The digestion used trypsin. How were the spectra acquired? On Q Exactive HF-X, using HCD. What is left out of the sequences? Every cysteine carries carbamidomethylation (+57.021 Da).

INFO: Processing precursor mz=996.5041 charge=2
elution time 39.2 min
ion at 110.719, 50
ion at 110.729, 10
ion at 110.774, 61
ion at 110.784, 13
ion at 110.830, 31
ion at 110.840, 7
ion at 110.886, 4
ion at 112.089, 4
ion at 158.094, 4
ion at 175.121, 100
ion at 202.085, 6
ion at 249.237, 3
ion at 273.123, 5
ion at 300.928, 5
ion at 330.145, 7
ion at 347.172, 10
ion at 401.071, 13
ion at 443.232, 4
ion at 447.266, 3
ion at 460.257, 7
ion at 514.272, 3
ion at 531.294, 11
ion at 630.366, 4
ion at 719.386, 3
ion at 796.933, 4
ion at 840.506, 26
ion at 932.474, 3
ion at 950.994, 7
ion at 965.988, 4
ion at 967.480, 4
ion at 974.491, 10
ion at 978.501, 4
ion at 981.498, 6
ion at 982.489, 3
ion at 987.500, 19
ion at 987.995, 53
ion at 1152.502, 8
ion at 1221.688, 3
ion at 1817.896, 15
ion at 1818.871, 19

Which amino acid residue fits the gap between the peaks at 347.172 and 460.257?
The separation is 113.085, consistent with leucine or isoleucine (L/I) at residue mass 113.084.

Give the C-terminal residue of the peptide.
Arginine, R.

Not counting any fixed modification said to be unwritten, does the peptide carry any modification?
No, there is none to report.

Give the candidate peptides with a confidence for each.
SNAGTCYNQRPIVALGDR
Certainty: almost certain
Other contenders: none

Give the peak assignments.
112.089 (immonium R-NH3), 158.094 (y(1)-NH3), 175.121 (y(1)), 202.085 (b(2)), 273.123 (b(3)), 330.145 (b(4)), 347.172 (y(3)), 443.232 (y(4)-NH3), 460.257 (y(4)), 514.272 (y(5)-NH3), 531.294 (y(5)), 630.366 (y(6)), 840.506 (y(8)), 987.500 (prec-H2O 2+), 987.995 (prec-NH3 2+), 1152.502 (b(10)), 1221.688 (y(11)-NH3), 1817.896 (b(17))

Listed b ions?
b2, b3, b4, b10 and b17.

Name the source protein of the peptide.
DNA-directed RNA polymerase subunit beta (rpoB, A0AAW9JRT0, Carnobacterium maltaromaticum), residues 717 to 734.